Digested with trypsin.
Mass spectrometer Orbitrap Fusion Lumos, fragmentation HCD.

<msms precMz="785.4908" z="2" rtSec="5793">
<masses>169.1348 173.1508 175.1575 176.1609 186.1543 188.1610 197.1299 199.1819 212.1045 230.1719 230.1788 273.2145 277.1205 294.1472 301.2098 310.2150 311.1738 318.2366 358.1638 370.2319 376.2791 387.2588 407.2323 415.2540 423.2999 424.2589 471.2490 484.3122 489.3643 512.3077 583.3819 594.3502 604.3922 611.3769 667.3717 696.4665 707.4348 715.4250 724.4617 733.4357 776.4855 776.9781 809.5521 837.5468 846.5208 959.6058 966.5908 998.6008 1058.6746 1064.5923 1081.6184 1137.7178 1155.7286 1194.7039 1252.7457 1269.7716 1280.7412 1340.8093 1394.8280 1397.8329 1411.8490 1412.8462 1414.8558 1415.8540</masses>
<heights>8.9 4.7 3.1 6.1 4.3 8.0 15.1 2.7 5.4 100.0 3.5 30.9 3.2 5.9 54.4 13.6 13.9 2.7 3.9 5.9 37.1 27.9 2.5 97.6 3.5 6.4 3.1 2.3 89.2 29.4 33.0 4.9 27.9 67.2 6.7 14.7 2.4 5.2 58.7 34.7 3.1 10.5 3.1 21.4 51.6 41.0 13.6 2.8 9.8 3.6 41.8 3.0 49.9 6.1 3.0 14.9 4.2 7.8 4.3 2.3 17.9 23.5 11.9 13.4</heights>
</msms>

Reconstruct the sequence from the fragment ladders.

Converting the precursor at m/z 785.4908 (2+) to neutral mass gives 1568.967 Da.

y series from the C-terminal end, starting value H2O + H+ (19.018):
y1 376.2791: +357.2613 = K(+229.16)
y2 489.3643: +113.0852 = L/I
y3 604.3922: +115.0279 = D
y4 733.4357: +129.0435 = E
y5 846.5208: +113.0851 = L/I
y6 959.6058: +113.0850 = L/I
y7 1058.6746: +99.0688 = V
y8 1155.7286: +97.0540 = P
y9 1269.7716: +114.0430 = N
From: last y ion; to: whole peptide (MH+); difference: 300.20 = A with the terminal +229.16

b-ion ladder, read starting at the N-terminus, from a single proton (1.007):
b1 301.2098: +300.2025 = A with the terminal +229.16
b2 415.2540: +114.0442 = N
b3 512.3077: +97.0537 = P
b4 611.3769: +99.0692 = V
b5 724.4617: +113.0848 = L/I
b6 837.5468: +113.0851 = L/I
b7 966.5908: +129.0440 = E
b8 1081.6184: +115.0276 = D
b9 1194.7039: +113.0855 = L/I
MH+ - H2O - last b ion: 357.26 = K(+229.16)

[+229.1629]-ANPVIIEDLK[+229.1629], calculated mass 1568.954 Da, is the peptide that was matched. Note that the steps do not separate L from I.

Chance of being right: 0.99
Assigned peaks:
230.1719 → whole tag
415.2540 → b2
489.3643 → y2
611.3769 → b4
724.4617 → b5
301.2098 → b1
846.5208 → y5
1155.7286 → y8
1081.6184 → b8
959.6058 → y6
376.2791 → y1
733.4357 → y4
583.3819 → a4
273.2145 → a1
512.3077 → b3
604.3922 → y3
387.2588 → a2
837.5468 → b6
197.1299 → int. PV
1269.7716 → y9
696.4665 → a5
311.1738 → int. NPV
310.2150 → int. PVI
966.5908 → b7
776.9781 → parent-17^2+
1058.6746 → y7
169.1348 → int. PV-28
667.3717 → int. PVIIED
424.2589 → int. NPVI
1194.7039 → b9
212.1045 → int. NP
715.4250 → y4-18
594.3502 → b4-17
358.1638 → int. IED
1064.5923 → b8-17
423.2999 → int. PVII
776.4855 → parent-18^2+
471.2490 → int. IIED
809.5521 → a6
1252.7457 → y9-17
1137.7178 → y8-18
707.4348 → b5-17
484.3122 → a3